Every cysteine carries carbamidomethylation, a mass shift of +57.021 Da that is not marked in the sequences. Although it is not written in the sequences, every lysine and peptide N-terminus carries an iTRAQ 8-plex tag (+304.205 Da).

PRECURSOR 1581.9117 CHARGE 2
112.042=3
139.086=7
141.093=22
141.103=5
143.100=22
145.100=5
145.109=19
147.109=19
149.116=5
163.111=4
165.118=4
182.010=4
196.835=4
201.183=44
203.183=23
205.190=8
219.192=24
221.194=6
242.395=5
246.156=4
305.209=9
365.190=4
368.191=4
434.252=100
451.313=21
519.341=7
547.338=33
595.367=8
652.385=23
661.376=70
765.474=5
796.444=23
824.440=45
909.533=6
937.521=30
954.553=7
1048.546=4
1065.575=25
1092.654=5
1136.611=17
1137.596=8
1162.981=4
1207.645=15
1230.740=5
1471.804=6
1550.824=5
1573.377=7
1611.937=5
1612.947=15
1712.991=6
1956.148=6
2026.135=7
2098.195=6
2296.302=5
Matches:
1) ELNYLQAAIETPQ(deam)RPLAAIIGGSK [low]
2) ELNYLQAAIETPQRPLAAIIGGSK isolated at M+1 [low]
Protein: Phosphoglycerate kinase (pgk, B0JT86) | Protein's organism: Microcystis aeruginosa | Observed mass: 3161.809 Da
Annotated peaks under the best match: 451.31: y1, 595.37: y3, 652.39: y4, 765.47: y5, 1612.95: y13, 1956.15: y16, 2098.20: y18, 434.25: b1, 547.34: b2, 661.38: b3, 824.44: b4, 937.52: b5, 1065.58: b6, 1136.61: b7, 1207.65: b8, 1550.82: b11, 1048.55: b6-NH3, 519.34: a2, 796.44: a4, 909.53: a5, 1573.38: parent-NH3++, 305.21: tag ion

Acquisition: Organism(s): Microcystis aeruginosa. The sample: strain: FACHB-905; material: cells; medium: BG-11 with varied phosphorus; time: 7 days; mixed conditions: phosphorus 5.4 mg/L (2 replicates), 0.054 mg/L (3 replicates), 0 mg/L (3 replicates); fraction: SCX fraction 9. The proteins had been digested by trypsin. Spectra from Q Exactive HF, fragmentation method HCD.